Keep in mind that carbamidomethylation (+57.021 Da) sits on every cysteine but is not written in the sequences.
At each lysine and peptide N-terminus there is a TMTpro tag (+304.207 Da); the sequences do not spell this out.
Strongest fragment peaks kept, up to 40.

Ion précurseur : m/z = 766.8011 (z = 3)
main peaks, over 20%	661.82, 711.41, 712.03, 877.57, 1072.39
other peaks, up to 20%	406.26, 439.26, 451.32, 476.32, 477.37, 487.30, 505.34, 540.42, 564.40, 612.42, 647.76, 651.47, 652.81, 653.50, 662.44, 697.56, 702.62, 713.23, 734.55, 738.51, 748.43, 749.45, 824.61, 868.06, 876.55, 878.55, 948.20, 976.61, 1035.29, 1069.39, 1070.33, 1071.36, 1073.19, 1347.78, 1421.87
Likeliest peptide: VKDQGSVVPESLK
P(correct): 0.99
PTMs: only the fixed ones
Error: +1.7 ppm
Bond coverage: 9 of 12
Precursor neutral mass: 2297.381 Da
Stretches of unproven order: K2-D3, G5-S6, P9-E10
Identified fragments:
y1: 451.32
y2: 564.40
y3: 651.47
y5: 877.57
y5^2: 439.26
y6: 976.61
y10: 1347.78
y12^2: 948.20
b3^2: 476.32
b4^2: 540.42
b6^2: 612.42
b7^2: 661.82
b8: 1421.87
b8^2: 711.41
b10^2: 824.61
b11^2: 868.06
b8-H2O^2: 702.62
y5 M+1: 878.55

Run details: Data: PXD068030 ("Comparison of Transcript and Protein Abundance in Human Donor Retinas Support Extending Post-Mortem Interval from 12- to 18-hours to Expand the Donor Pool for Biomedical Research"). Species of origin: Homo sapiens. Conditions of this sample: material: retina (macular punch inferior to fovea); mixed in multiplex: post-mortem interval 12 h and 18 h, 7 donors; fraction: high pH fraction 30% acetonitrile. Cleaved with trypsin. Fragment spectra were generated by CID and measured on Orbitrap Eclipse. Fragment m/z values are accurate only to about 0.5.